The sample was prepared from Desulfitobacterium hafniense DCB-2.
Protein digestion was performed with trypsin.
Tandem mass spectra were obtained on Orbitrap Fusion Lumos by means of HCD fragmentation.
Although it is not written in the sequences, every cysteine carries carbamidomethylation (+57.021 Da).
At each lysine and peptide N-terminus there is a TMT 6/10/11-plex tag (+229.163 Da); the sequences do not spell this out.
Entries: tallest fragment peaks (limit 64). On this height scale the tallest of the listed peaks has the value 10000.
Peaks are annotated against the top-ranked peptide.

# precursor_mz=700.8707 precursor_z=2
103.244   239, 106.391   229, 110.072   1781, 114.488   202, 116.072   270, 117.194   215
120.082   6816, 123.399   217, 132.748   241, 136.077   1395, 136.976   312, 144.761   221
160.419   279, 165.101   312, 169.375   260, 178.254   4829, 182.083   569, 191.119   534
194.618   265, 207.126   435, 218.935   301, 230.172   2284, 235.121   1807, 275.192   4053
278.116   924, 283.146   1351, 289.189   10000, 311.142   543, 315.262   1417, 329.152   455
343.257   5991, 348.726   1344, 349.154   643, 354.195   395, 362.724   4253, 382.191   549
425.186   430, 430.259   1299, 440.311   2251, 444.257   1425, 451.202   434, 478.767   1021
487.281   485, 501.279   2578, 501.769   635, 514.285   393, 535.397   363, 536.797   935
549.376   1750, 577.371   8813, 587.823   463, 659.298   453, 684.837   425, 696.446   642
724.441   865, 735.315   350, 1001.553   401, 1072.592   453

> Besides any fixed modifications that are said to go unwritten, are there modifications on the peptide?
No, there is none to report.

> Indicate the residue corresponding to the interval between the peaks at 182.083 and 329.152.
Gap of 147.069 observed, consistent with residue mass 147.068 for phenylalanine (F).

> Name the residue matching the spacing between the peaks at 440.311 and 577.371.
The observed gap, 137.060, agrees with the residue mass of histidine (H), 137.059.

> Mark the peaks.
110.072 imm(H) | 120.082 imm(F) | 136.077 imm(Y) | 182.083 y1+ | 207.126 internal PH-CO | 230.172 tag ion | 235.121 internal PH | 278.116 internal YN | 311.142 y2-H2O+ | 315.262 a1+ | 329.152 y2+ | 343.257 b1+ | 349.154 internal YNA | 362.724 b4++ | 382.191 internal PHF | 425.186 internal FYN | 440.311 b2+ | 444.257 b5++ | 501.279 b6++ | 536.797 b7++ | 549.376 a3+ | 577.371 b3+ | 659.298 internal PHFYN | 696.446 a4+ | 724.441 b4+ | 1001.553 b6+ | 1072.592 b7+

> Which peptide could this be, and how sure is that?
IPHFYNAFY
Confidence: 99%
Other candidates: none in contention

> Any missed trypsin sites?
No site was missed.

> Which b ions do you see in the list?
b1, b2, b3, b4, b5, b6 and b7.

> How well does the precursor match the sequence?
That is an error of +10.0 ppm, since the calculated m/z is 700.8637.